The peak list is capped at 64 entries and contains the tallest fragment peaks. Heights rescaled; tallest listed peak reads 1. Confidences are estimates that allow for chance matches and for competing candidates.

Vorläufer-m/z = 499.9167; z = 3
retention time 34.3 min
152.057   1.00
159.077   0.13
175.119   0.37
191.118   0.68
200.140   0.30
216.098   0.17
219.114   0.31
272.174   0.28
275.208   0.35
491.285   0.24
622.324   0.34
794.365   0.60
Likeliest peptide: AKAFASQGDMSEKK, probability 0.90
PTMs: none
Elemental formula: C63H104N18O22S
Intensity explained: 38%
Peak assignments:
m/z 200.14: b2
m/z 275.21: y2
m/z 491.29: y4
m/z 622.32: y5
m/z 794.37: y7

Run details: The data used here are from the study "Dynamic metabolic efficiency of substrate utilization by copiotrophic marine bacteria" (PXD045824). The study covers Alteromonas macleodii and Ruegeria pomeroyi DSS-3. Recorded for this sample: strain: DSS-3; material: cells; medium: acetate. The digestion used trypsin. Data were collected on Orbitrap Fusion.